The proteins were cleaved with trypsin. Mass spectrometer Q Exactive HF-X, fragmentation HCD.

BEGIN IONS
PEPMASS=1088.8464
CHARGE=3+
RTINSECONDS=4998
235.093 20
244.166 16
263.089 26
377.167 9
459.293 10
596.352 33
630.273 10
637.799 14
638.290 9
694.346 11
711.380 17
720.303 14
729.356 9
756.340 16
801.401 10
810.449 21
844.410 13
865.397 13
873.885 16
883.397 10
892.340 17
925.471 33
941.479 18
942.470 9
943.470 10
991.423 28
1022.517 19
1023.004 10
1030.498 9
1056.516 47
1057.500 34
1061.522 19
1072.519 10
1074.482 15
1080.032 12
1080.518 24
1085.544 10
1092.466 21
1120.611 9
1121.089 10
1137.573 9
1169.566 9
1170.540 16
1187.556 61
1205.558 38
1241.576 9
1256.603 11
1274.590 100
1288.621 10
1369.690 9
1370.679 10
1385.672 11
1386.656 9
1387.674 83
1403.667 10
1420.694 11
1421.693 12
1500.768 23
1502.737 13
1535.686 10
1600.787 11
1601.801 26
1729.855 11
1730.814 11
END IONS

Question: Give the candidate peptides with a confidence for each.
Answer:
1) MMVDKDGDVTITNDGATILSMMDVDHQIAK, firm

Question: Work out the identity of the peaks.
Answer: 235.09 = a2+, 263.09 = b2+, 459.29 = y4+, 596.35 = y5+, 637.80 = y11++, 694.35 = y12++, 711.38 = y6+, 720.30 = b6+, 801.40 = y14++, 810.45 = y7+, 873.89 = b17-H2O++, 925.47 = y8+, 991.42 = b9+, 1030.50 = y19++, 1056.52 = y9+, 1092.47 = b10+, 1137.57 = y21++, 1170.54 = b22++, 1187.56 = y10+, 1205.56 = b11+, 1274.59 = y11+, 1385.67 = y26-H2O++, 1387.67 = y12+, 1500.77 = y13+, 1535.69 = b14+, 1601.80 = y14+, 1729.86 = y16+

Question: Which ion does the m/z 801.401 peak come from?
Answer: The annotation at m/z 801.401 is y14++, which stands for the last 14 residues (TILSMMDVDHQIAK), charge 2+.